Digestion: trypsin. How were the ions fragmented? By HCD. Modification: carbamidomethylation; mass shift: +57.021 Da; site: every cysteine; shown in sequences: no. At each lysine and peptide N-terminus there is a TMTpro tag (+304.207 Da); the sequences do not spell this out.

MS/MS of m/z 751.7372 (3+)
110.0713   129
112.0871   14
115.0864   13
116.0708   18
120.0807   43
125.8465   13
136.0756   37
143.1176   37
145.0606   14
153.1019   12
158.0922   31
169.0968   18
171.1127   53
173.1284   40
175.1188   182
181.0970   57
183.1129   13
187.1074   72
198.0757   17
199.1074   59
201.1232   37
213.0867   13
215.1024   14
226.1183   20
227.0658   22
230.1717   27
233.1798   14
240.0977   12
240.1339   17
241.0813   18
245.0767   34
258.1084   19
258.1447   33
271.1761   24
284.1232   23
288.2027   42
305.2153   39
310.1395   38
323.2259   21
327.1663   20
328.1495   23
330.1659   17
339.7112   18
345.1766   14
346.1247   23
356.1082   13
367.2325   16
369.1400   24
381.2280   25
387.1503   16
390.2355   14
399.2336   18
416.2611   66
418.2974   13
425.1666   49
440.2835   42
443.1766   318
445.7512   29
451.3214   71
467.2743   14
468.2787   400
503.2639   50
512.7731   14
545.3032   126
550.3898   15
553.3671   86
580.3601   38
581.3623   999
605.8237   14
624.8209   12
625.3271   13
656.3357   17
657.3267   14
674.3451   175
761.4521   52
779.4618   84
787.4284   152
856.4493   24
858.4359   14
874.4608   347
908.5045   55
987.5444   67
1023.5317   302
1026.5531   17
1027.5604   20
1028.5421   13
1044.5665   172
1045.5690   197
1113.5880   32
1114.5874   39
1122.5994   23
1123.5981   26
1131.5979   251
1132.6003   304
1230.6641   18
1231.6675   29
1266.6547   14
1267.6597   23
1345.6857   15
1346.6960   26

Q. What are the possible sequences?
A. YIPTEDVSGLSLEEQLR
Confidence: secure
Alternative assignments: none close

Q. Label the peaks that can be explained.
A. {"581.3623": "b2", "468.2787": "b1", "874.4608": "y7", "443.1766": "internal-PTED", "1132.6003": "y10 isotope", "1023.5317": "b6", "1131.5979": "y10", "1045.5690": "y9 isotope", "175.1188": "y1", "674.3451": "y5", "1044.5665": "y9", "787.4284": "y6", "545.3032": "y4", "553.3671": "a2", "779.4618": "b4", "187.1074": "internal-VS", "987.5444": "y8", "416.2611": "y3", "199.1074": "internal-PT", "181.0970": "internal-PT-H2O", "908.5045": "b5", "171.1127": "internal-GL", "761.4521": "b4-H2O", "440.2835": "a1", "288.2027": "y2", "173.1284": "internal-LS-CO", "1114.5874": "y10-H2O isotope", "305.2153": "tag ion", "310.1395": "internal-PTE-H2O", "201.1232": "internal-LS", "143.1176": "internal-GL-CO", "136.0756": "immonium Y", "245.0767": "internal-ED", "258.1447": "internal-SGL", "1113.5880": "y10-H2O", "158.0922": "y1-NH3", "1123.5981": "b7 isotope", "369.1400": "internal-EEQ-H2O", "271.1761": "y2-NH3", "856.4493": "y7-H2O", "346.1247": "internal-TED", "328.1495": "internal-PTE", "1122.5994": "b7", "227.0658": "internal-ED-H2O", "1027.5604": "y9-H2O isotope", "258.1084": "internal-EQ", "1230.6641": "y11", "399.2336": "y3-NH3", "169.0968": "internal-VS-H2O", "330.1659": "internal-SLE", "656.3357": "y5-H2O", "1026.5531": "y9-H2O", "240.1339": "internal-SGL-H2O", "387.1503": "internal-EEQ", "1345.6857": "y12", "145.0606": "internal-SG", "215.1024": "internal-DV", "1266.6547": "b9", "112.0871": "immonium R-NH3", "345.1766": "internal-SGLS", "183.1129": "internal-LS-H2O", "240.0977": "internal-EQ-H2O"}

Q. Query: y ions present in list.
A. y1, y2, y3, y4, y5, y6, y7, y8, y9, y10, y11 and y12.

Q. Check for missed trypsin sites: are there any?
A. Missed sites: 0.

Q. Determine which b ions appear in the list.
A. b1, b2, b4, b5, b6, b7 and b9.